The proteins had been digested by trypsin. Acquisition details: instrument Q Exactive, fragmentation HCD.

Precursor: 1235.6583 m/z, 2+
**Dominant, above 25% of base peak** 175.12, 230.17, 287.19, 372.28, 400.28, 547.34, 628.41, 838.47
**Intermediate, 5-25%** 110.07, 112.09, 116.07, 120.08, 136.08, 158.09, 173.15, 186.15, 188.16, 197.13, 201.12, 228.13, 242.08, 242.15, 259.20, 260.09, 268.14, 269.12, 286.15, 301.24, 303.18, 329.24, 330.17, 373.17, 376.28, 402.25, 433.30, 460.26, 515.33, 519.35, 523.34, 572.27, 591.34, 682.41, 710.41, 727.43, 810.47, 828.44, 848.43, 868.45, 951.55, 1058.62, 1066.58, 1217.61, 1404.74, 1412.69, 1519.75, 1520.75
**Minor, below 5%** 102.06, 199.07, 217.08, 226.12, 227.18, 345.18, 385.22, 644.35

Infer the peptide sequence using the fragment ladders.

For the precursor at m/z 1235.6583 in charge state 2+, the neutral mass is 2469.302 Da.

y series, read from the C-terminus, beginning at water plus a proton (19.018):
y1 175.12: +156.10 = R
y2 303.18: +128.06 = Q
y3 402.25: +99.07 = V
y4 515.33: +113.08 = L/I
y5 628.41: +113.08 = L/I
y 1058.62: +430.21 = unidentified residues
y 1404.74: +346.12 = maybe C(+57.02) + W; order not shown
y 1519.75: +115.01 = D
Step from the last y ion to MH+: 950.56 = unidentified residues

b series, reading in from the N-terminus, initial value a proton (1.007):
b1 287.19: +286.18 = G with the terminal +229.16
b2 400.28: +113.09 = L/I
b3 547.34: +147.06 = F
b4 710.41: +163.07 = Y
b5 838.47: +128.06 = Q
b6 951.55: +113.08 = L/I
b7 1066.58: +115.03 = D
b 1412.69: +346.11 = maybe C(+57.02) + W; order not shown

Sequence with mass gaps: (tmt)-GLFYQLD[gap 346.11][gap 430.21]LLVQR. Each L may be isoleucine.

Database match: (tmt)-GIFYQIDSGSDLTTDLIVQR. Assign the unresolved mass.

346.11: SGSD, 346.112 by calculation
430.21: LTTD, 430.206 by calculation
Calculated mass 2469.295 Da; observed 2469.302 Da.

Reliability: high
Labelled peaks:
175.12,y1
303.18,y2
402.25,y3
515.33,y4
628.41,y5
1058.62,y9
1404.74,y13
1519.75,y14
287.19,b1
400.28,b2
547.34,b3
710.41,b4
838.47,b5
951.55,b6
1066.58,b7
1412.69,b11
158.09,y1-NH3
286.15,y2-NH3
385.22,y3-NH3
259.20,a1
372.28,a2
519.35,a3
682.41,a4
810.47,a5
199.07,TD-H2O internal
217.08,TD internal
227.18,LI internal
228.13,VQ internal
242.08,DSG-H2O internal
242.15,QI internal
260.09,DSG internal
330.17,DLT internal
373.17,IDSG internal
112.09,imm. R-NH3
120.08,imm. F
136.08,imm. Y
230.17,cleaved tag
1520.75,y14 isotope